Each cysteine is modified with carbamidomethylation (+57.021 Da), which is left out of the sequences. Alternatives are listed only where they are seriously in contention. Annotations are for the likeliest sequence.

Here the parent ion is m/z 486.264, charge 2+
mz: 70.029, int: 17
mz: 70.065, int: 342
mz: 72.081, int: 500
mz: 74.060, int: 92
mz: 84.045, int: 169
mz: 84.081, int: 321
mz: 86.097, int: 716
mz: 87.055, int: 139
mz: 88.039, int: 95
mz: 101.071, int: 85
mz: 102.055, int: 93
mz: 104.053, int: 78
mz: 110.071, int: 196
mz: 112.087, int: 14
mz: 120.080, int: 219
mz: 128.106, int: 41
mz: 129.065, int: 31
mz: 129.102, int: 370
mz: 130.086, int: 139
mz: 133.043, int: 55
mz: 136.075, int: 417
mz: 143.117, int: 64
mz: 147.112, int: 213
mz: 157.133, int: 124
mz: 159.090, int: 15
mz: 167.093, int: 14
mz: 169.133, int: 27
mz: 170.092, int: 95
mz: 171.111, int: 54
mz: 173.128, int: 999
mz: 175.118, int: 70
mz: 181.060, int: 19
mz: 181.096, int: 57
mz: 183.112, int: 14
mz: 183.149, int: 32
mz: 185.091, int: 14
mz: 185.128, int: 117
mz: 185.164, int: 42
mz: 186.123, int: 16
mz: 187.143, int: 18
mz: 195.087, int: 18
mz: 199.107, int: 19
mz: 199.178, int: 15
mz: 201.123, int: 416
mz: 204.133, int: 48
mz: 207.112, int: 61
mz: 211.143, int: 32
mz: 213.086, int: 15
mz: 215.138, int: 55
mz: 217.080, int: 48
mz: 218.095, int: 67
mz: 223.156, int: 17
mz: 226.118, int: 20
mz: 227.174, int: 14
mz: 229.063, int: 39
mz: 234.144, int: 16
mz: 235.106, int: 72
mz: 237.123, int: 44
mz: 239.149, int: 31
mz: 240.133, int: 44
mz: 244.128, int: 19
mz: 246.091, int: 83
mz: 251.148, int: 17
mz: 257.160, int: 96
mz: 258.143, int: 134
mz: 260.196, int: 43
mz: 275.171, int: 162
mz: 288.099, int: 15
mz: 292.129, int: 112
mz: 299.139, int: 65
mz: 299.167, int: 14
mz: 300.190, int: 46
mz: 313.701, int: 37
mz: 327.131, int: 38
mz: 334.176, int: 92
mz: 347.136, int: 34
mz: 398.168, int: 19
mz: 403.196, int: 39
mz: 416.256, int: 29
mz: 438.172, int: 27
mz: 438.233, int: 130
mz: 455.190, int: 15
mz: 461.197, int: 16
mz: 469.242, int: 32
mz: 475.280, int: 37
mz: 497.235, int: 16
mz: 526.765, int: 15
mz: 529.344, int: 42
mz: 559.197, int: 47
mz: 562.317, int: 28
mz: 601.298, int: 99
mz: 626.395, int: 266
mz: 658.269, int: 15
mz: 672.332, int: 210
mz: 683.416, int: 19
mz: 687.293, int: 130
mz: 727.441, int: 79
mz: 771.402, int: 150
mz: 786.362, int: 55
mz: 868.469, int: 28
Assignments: y1+ = 147.112, y2+ = 275.171, y6+ = 771.402, b2+ = 201.123, b3+ = 258.143, y1-H2O+ = 129.102, y1-NH3+ = 130.086, y2-H2O+ = 257.160, b2-H2O+ = 183.112, b3-H2O+ = 240.133, b4-H2O+ = 403.196, a2+ = 173.128, internal-LGY = 334.176, internal-LGYY = 497.235, immonium Q-NH3 = 84.045, immonium K-NH3 = 84.081, immonium L/I = 86.097, immonium Q = 101.071, immonium Y = 136.075
Top candidate: SLGYYLQK
Posterior probability: 0.90
Modifications: none
Molecular formula: C46H70N10O13
Share of listed intensity explained: 47%
Source protein: Fibronectin type-III domain-containing protein (MEDL_15029, A0A8S3R040)
Protein positions: 331-338
Protein's organism: Mytilus edulis
Neutral mass: 970.513 Da
Stretches of unproven order: S1-L2, Y4-L6

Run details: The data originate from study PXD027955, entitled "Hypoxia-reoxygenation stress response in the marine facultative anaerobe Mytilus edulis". Source species: Mytilus edulis. Sample details: material: digestive gland mitochondria; extract: phosphoprotein enrichment; treatment: hypoxia-reoxygenation (10 min anoxia, 15 min reoxygenation). Proteins were cut into peptides with trypsin. Acquisition was done on Q Exactive.